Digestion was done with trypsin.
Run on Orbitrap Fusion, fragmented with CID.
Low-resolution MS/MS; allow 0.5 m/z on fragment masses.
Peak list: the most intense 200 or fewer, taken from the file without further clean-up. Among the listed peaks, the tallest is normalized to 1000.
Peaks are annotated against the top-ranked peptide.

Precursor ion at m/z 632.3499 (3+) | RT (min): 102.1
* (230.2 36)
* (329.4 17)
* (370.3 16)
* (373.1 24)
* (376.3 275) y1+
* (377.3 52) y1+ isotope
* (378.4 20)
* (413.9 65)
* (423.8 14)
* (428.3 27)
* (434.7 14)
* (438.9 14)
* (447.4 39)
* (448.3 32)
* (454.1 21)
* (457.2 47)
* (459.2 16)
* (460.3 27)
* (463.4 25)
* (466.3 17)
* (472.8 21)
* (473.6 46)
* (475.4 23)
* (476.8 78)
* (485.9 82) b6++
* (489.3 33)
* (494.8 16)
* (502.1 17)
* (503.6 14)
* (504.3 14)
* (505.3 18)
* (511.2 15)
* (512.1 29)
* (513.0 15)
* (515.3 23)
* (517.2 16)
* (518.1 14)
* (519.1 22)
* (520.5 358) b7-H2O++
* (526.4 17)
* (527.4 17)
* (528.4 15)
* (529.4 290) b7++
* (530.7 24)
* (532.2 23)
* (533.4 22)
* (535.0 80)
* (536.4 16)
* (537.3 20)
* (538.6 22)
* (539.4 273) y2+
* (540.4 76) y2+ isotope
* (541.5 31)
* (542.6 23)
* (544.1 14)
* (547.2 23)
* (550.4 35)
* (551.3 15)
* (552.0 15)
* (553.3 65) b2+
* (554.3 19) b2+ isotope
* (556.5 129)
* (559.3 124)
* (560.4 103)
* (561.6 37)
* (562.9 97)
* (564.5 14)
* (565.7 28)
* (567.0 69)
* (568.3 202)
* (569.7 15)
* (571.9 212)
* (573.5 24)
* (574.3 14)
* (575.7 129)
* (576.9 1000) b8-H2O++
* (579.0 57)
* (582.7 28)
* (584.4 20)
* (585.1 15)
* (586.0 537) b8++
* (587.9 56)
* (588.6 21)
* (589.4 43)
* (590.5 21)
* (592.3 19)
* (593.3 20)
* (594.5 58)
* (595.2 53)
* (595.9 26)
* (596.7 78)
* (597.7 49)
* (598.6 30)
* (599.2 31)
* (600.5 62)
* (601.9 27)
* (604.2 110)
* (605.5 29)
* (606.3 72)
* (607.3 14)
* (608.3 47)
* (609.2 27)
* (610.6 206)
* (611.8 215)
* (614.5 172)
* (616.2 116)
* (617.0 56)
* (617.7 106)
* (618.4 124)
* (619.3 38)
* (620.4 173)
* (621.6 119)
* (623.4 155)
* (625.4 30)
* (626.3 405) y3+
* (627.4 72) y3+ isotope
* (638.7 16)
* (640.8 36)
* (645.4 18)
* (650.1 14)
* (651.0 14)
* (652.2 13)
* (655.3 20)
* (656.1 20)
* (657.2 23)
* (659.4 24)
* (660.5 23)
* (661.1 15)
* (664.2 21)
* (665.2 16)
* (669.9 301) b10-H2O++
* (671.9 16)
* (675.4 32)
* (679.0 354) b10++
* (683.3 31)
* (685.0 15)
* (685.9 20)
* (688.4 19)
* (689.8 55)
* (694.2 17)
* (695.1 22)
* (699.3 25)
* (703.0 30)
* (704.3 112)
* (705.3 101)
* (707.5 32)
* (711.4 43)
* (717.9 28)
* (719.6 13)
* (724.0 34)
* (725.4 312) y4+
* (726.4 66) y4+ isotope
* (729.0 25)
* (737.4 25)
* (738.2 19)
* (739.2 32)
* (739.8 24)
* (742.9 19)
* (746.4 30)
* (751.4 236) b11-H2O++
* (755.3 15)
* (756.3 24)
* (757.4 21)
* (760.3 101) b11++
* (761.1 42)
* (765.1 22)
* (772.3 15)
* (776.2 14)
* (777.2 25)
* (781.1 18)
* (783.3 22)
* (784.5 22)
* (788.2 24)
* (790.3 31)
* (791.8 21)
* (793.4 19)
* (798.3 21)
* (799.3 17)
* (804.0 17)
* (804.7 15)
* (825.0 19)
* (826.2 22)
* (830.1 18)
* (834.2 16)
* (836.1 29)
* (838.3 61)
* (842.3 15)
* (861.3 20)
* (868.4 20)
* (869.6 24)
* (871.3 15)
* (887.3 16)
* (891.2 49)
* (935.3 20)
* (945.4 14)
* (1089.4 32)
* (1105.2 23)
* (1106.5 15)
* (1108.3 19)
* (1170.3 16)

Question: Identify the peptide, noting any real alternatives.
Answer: [+229.1629]-WHWSSGSLVSYK[+229.1629]
Estimated probability: 90%
Alternatives: none

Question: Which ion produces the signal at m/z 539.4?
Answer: It is y2+ at m/z 539.4: the last 2 residues (YK), charge 1+.

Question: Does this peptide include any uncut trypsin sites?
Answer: Zero.

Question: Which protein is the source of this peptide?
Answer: Lithostathine-1-alpha (REG1A, P05451), residues 111 to 122 (not unique: other genes encoding it, 1).